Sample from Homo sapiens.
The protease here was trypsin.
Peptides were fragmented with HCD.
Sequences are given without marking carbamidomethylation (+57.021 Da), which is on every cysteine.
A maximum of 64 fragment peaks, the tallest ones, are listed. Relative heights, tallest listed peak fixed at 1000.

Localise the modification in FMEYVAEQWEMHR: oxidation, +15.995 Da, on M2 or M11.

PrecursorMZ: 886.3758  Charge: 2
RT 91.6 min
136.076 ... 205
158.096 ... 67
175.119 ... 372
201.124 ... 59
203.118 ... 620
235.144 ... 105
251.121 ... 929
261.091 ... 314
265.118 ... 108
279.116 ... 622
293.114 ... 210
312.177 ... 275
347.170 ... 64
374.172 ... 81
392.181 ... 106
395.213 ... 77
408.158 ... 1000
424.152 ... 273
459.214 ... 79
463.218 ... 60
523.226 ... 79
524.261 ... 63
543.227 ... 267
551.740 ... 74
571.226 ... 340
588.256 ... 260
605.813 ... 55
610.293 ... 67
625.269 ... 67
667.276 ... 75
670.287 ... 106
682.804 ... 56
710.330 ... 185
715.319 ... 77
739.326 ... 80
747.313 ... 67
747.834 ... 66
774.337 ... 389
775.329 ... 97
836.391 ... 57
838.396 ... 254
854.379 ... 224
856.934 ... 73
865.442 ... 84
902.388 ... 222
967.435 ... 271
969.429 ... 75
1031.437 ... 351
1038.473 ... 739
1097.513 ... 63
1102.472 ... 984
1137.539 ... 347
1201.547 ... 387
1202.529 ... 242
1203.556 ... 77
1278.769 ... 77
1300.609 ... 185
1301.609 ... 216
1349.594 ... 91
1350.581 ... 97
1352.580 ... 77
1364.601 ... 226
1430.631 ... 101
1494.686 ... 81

The site of modification is M11; the peptide is FMEYVAEQWEM[+15.9949]HR. b2 at 279.116, b3 at 408.158 and y8 at 1102.472 can be explained by M11 but not by M2.

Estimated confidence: probable
Explained peaks: immonium Y (136.076), y1 (175.119), a2 (251.121), internal ME (261.091), internal EY-CO (265.118), b2 (279.116), internal EY (293.114), y2 (312.177), internal EYV-H2O (374.172), internal EYV (392.181), y3-CH4SO (395.213), b3 (408.158), internal MEY (424.152), y3 (459.214), internal EYVA (463.218), y8-NH3²⁺ (543.227), y8²⁺ (551.740), b4 (571.226), y4 (588.256), b5 (670.287), y10²⁺ (682.804), y5 (774.337), y6-CH4SO (838.396), p-CH4SO²⁺ (854.379), y6 (902.388), y7-CH4SO (967.435), y7 (1031.437), y8-CH4SO (1038.473), y8 (1102.472), y9-CH4SO (1137.539), y9 (1201.547), y10-CH4SO (1300.609), y10-CH4SO M+1 (1301.609), y10 (1364.601)